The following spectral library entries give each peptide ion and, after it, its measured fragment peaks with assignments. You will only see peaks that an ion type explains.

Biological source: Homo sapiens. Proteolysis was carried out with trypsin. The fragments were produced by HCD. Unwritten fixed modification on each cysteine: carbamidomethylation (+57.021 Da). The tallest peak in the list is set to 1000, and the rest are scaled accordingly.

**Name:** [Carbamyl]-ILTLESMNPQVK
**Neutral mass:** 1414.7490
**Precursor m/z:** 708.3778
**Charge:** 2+
1259.66|161 y11
1146.58|308 y10
1045.53|349 y9
932.45|832 y8
914.44|109 y8-18
803.40|554 y7
716.37|192 y6
630.33|237 y11^2
621.82|84 y11-17^2
621.33|59 y11-18^2
585.33|260 y5
568.31|60 y5-17
484.31|84 b4
471.29|1000 y4
466.30|333 b4-18
457.26|54 LTLE internal
371.23|330 b3
353.22|900 b3-18
344.18|73 TLE internal
343.23|59 a3
340.16|65 NPQ internal
328.22|55 LTL internal
325.19|157 PQV internal
310.21|198 LTL-18 internal
270.18|488 b2
246.18|127 y2
243.13|96 LE internal
228.13|62 QV internal
226.12|259 PQ internal
215.14|240 LT internal
197.13|126 LT-18 internal
187.14|315 LT-28 internal
157.10|687 b1
147.11|251 y1
130.09|136 y1-17
129.10|668 a1
Estimated probability: 0.99

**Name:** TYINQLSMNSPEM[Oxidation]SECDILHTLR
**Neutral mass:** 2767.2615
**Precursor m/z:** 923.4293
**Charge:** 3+
1616.74|181 y13
1552.74|174 y13-64
1243.61|268 y10
1156.58|150 y9
1027.54|220 y8
1018.44|74 y17^2
909.40|65 y15^2
867.50|112 y7
808.87|290 y13^2
776.87|153 y13-64^2
752.48|142 y6
639.39|325 y5
620.30|73 b5
603.28|76 b5-17
526.31|328 y4
492.24|61 b4
389.25|339 y3
378.20|95 b3
374.14|76 PEM[Oxidation] internal
356.19|241 INQ internal
333.12|65 SMN internal
288.20|117 y2
265.12|588 b2
243.11|273 NQ internal
242.15|75 QL internal
237.12|1000 a2
228.13|118 IN internal
227.10|124 PE internal
219.08|66 SM internal
175.12|161 y1
136.08|74 imm Y
Estimated probability: 0.99

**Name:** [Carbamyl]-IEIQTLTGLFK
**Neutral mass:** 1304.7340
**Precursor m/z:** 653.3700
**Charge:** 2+
1149.64|191 y10
1020.60|238 y9
907.52|360 y8
890.49|315 y8-17
779.46|470 y7
678.41|92 y6
644.37|180 prec-18^2
565.33|310 y5
464.28|223 y4
399.22|95 b3
343.19|68 IQT internal
294.18|261 y2
286.14|824 b2
243.13|237 EI internal
242.15|112 IQ internal
215.14|346 TL internal
197.13|94 TL-18 internal
157.10|848 b1
147.11|274 y1
130.09|81 y1-17
129.10|1000 a1
120.08|523 imm F
Estimated probability: 0.99

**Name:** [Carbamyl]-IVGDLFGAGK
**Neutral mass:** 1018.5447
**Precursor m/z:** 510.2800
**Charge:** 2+
863.46|567 y9
764.39|849 y8
707.37|141 y7
592.34|169 y6
479.26|213 y5
332.19|311 y4
286.14|37 GDL internal
275.17|84 y3
272.12|134 VGD internal
258.14|37 y3-17
256.17|37 b2
204.13|134 y2
187.11|51 y2-17
157.10|643 b1
147.11|164 y1
130.09|73 y1-17
129.10|1000 a1
120.08|381 imm F
Estimated probability: 0.99